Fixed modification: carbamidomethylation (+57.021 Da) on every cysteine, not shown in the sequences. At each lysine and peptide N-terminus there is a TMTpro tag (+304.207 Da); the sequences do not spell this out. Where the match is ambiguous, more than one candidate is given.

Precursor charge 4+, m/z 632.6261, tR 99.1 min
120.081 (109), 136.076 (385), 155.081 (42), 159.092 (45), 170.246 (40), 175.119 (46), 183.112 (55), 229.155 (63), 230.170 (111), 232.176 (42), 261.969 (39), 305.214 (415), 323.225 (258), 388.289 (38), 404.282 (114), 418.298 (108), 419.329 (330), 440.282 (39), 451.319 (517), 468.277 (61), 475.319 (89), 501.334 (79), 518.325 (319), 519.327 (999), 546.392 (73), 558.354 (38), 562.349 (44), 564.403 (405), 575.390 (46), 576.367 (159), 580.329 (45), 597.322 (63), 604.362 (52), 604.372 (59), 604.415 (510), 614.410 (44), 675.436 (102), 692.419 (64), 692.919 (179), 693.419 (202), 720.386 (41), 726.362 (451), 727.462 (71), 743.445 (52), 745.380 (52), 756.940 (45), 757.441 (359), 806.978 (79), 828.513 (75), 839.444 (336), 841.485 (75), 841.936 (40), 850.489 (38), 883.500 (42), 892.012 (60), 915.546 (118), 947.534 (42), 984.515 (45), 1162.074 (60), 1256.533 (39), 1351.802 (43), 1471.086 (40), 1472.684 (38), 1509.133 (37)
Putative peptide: YEEIVKE(me)VSTYIK
ID confidence: low
Measured neutral mass: 2526.475 Da
Fragment ions:
y(1) +K	451.319
y(2) +I	564.403
y(3) +Y	727.462
y(4) +T	828.513
y(5) +S	915.546
b(1) +Y	468.277
b(2) +E	597.322
b(3) +E	726.362
b(4) +I	839.444
b(7)²⁺ +VKE(me)	757.441
b(8)²⁺ +V	806.978
b(9)²⁺ +S	850.489
y(2)-H2O	546.392
b(9)-H2O²⁺	841.485
b(10)-H2O²⁺	892.012
a(1)	440.282
internal VKE(me)	675.436
immonium Y	136.076
tag ion	305.214

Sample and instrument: Origin (species): Homo sapiens. The protein sample was treated with trypsin for digestion. MS2 spectra: HCD, acquired on Orbitrap Exploris 480.